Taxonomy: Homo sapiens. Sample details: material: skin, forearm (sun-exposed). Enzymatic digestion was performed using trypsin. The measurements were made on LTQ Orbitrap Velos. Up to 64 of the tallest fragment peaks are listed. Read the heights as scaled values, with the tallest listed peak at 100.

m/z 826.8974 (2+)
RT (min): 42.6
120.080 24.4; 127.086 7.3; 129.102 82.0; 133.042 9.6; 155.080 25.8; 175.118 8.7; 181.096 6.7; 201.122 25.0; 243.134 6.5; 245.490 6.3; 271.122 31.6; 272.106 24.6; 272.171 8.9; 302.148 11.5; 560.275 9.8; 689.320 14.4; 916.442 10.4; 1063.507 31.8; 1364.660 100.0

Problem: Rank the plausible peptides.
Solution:
#1 C[+57.0215]KPGFFNLESSNPR (0.98)

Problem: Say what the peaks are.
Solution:
1364.660 y12
1063.507 y9
271.122 b2-H2O
155.080 internal-PG
272.106 b2-NH3
120.080 immonium F
689.320 y6
302.148 internal-PGF
916.442 y8
560.275 y5
133.042 a1
272.171 y2
175.118 y1
127.086 internal-PG-CO
243.134 internal-LE